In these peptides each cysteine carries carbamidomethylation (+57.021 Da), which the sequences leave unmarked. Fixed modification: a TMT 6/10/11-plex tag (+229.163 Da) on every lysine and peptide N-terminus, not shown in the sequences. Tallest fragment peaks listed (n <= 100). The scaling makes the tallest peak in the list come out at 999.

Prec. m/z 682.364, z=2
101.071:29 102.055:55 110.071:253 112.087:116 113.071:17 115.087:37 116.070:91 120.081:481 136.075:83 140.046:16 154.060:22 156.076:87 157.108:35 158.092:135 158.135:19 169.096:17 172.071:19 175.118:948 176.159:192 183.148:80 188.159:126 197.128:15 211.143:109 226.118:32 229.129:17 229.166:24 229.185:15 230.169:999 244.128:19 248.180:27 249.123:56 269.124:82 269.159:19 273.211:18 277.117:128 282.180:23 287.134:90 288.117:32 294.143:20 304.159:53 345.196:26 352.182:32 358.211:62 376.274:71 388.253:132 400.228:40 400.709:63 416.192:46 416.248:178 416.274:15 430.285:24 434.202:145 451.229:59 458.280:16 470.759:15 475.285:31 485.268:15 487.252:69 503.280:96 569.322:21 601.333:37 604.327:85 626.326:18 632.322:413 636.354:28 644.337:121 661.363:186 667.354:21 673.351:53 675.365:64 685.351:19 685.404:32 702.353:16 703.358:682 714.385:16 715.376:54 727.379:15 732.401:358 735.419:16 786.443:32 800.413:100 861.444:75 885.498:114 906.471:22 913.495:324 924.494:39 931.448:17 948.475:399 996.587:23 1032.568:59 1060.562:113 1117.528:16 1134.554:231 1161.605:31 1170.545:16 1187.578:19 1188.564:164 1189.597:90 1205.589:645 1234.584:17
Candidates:
#1 WSEAPLFER (99%)
Share of listed intensity explained: 71%
Taxon: Nematostella vectensis
Precursor neutral mass: 1362.713 Da
Peak assignments:
102.055	imm(E)
112.087	imm(R-NH3)
120.081	imm(F)
157.108	y1-H2O
158.092	y1-NH3
169.096	internal AP
175.118	y1
183.148	internal PL-CO
211.143	internal PL
230.169	whole tag
249.123	internal FE-CO
277.117	internal FE
282.180	internal APL
287.134	y2-NH3
288.117	internal SEA
304.159	y2
358.211	internal PLF
388.253	a1
416.248	b1
434.202	y3-NH3
451.229	y3
475.285	a2
485.268	b2-H2O
487.252	internal PLFE
503.280	b2
604.327	a3
632.322	b3
644.337	y5-NH3
661.363	y5
673.351	precursor-H2O++
675.365	a4
685.351	b4-H2O
703.358	b4
714.385	y6-H2O
715.376	y6-NH3
732.401	y6
800.413	b5
861.444	y7
885.498	a6
913.495	b6
931.448	y8-NH3
948.475	y8
1032.568	a7
1060.562	b7
1161.605	a8
1189.597	b8

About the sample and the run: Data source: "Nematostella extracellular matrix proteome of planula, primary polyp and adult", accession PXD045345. Origin (species): Nematostella vectensis. Recorded for this sample: material: decellularized mesoglea (extracellular matrix). Proteolysis: trypsin. Which instrument? Q Exactive.